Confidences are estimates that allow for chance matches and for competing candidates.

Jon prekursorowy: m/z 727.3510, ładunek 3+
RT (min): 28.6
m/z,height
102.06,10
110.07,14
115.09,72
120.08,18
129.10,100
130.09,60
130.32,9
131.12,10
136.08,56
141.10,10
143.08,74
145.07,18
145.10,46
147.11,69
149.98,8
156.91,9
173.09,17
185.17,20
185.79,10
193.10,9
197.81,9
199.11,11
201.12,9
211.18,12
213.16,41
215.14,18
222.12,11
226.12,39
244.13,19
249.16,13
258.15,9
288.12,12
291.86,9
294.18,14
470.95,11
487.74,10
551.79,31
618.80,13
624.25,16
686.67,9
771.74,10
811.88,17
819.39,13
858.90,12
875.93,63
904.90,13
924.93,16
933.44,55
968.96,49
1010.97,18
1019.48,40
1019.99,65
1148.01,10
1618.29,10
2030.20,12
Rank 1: AATADLEQYDRTRHEEFK
Confidence in the match: probable
Also possible: none in contention
Error: +0.8 ppm; From protein: Nucleobindin-2 (Nucb2, P81117); Residues: 161-178
Ions assigned: y1 = 147.11, y2 = 294.18, y8++ = 551.79, y12++ = 819.39, y13++ = 875.93, y14++ = 933.44, y15++ = 968.96, y16++ = 1019.48, b2 = 143.08, b3 = 244.13, y1-H2O = 129.10, y1-NH3 = 130.09, y14-NH3++ = 924.93, y16-NH3++ = 1010.97, b3-H2O = 226.12, a2 = 115.09, int. AT-CO = 145.10, int. AT = 173.09, int. TAD = 288.12, E immonium = 102.06, H immonium = 110.07, F immonium = 120.08, Y immonium = 136.08, y16++ isotope = 1019.99

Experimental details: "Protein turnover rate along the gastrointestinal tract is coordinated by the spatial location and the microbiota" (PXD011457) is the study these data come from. The biological source of the sample is Mus musculus. The sample: fraction: SAX fraction pH 3. Proteolysis: trypsin. Precursor fragmentation: HCD.